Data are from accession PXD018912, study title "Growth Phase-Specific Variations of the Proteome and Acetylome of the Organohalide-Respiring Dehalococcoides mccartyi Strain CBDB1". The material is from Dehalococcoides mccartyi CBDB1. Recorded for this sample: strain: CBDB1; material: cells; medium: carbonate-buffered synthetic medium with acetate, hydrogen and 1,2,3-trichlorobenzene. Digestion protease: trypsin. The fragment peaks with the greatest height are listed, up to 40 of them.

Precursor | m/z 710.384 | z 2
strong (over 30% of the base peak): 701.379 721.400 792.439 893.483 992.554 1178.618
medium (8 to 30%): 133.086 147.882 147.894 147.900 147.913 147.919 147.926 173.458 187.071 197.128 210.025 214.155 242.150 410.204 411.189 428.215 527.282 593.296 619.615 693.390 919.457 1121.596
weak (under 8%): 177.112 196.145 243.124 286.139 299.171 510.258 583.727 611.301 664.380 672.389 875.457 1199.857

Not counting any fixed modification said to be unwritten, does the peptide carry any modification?
Modifications to report: none.

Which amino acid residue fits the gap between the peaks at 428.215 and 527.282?
The gap equals 99.067 and corresponds to valine (V), which has a residue mass of 99.068.

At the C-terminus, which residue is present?
The residue is arginine (R).

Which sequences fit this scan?
#1 QLGEVTAGTQLFR 99%

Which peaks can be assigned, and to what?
[(187.071, "internal GE"), (214.155, "a2"), (242.150, "b2"), (286.139, "internal GEV"), (299.171, "b3"), (410.204, "b4-H2O"), (411.189, "b4-NH3"), (428.215, "b4"), (510.258, "b5-NH3"), (527.282, "b5"), (611.301, "b6-NH3"), (664.380, "y5"), (701.379, "p-H2O 2+"), (721.400, "y6"), (792.439, "y7"), (893.483, "y8"), (992.554, "y9"), (1121.596, "y10"), (1178.618, "y11")]

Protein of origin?
Major facilitator family transporter (cbdbA1621, A0A916NZU5), residues 387 to 399.

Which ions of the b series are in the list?
b2, b3, b4 and b5.

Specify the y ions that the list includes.
y5, y6, y7, y8, y9, y10 and y11.